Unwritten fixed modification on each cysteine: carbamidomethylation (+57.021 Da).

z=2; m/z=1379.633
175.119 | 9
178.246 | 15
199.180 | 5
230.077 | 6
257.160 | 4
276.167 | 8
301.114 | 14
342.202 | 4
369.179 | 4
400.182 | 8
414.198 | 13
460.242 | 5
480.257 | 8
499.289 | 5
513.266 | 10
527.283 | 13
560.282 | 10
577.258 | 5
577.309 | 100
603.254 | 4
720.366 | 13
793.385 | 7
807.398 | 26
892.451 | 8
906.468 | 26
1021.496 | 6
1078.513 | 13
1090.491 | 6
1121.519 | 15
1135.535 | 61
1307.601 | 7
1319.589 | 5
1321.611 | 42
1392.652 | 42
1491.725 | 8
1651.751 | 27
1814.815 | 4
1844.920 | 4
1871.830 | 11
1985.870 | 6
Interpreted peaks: y1 +R (175.119), y2 +T (276.167), y4 +GF (480.257), y5 +P (577.309), y6 +E(+14.02) (720.366), y7 +S (807.398), y8 +V (906.468), y9 +D (1021.496), y10 +G (1078.513), y11 +G (1135.535), y12 +W (1321.611), y13 +A (1392.652), y14 +V (1491.725), y15 +C (1651.751), y16 +Y (1814.815), y17 +G (1871.830), y18 +N (1985.870), b3 +IID (342.202), b5 +NA (527.283), y5-NH3 (560.282), b10-NH3 (1090.491), a2 (199.180), a5 (499.289), int. DN (230.077), int. DNA (301.114), int. DNAV (400.182), int. IDNA (414.198)
Candidates, best first: {"IIDNAVM(+15.99)NGYCVAWGGDVSE(+14.02)PGFTR": 0.90}
Mods: oxidation on M7 and methylation on E20 | Elemental formula: C120H180N32O39S2 | Calculated monoisotopic mass: 2757.2527 Da | Bond coverage: 19 of 24

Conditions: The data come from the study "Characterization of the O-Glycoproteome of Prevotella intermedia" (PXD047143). Sample: Prevotella intermedia ATCC 25611 = DSM 20706. The sample: strain: ATCC 25611. The peptides result from digestion with trypsin. Analysis was carried out on Orbitrap Fusion Lumos.